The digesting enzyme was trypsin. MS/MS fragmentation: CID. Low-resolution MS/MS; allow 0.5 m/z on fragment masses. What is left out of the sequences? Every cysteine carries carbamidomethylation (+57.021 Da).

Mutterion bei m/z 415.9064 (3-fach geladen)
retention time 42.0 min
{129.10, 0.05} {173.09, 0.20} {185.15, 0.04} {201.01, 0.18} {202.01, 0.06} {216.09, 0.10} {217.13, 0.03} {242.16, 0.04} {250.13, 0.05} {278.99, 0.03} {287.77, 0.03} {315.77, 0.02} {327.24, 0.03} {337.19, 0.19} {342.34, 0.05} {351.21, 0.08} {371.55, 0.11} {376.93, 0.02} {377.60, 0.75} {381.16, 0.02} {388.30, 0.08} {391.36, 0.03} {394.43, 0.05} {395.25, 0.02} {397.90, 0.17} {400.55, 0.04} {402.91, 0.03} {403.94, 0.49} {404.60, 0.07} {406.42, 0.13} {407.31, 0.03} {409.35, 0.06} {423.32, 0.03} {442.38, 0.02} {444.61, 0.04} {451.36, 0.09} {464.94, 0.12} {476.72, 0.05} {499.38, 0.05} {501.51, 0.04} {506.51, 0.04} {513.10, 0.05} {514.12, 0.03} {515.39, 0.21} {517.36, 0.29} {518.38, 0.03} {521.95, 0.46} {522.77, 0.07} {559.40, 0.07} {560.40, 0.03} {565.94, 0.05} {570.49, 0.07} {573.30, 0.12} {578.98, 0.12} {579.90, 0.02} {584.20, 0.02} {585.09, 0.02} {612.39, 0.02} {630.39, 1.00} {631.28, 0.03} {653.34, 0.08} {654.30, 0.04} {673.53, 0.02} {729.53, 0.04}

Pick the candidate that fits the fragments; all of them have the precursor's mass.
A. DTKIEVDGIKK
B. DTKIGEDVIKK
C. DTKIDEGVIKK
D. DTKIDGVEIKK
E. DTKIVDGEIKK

D, namely DTKIDGVEIKK. Matched b and y fragment ions: 8 for A, 7 for B, 11 for C, 14 for D and 11 for E.

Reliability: 99%
Marked peaks: 173.09: b3++ | 337.19: y6++ | 377.60: y10+++ | 388.30: y3 | 451.36: y8++ | 515.39: y9++ | 517.36: y4 | 518.38: y4 M+1 | 573.30: b5 | 630.39: b6 | 631.28: b6 M+1 | 673.53: y6 | 729.53: b7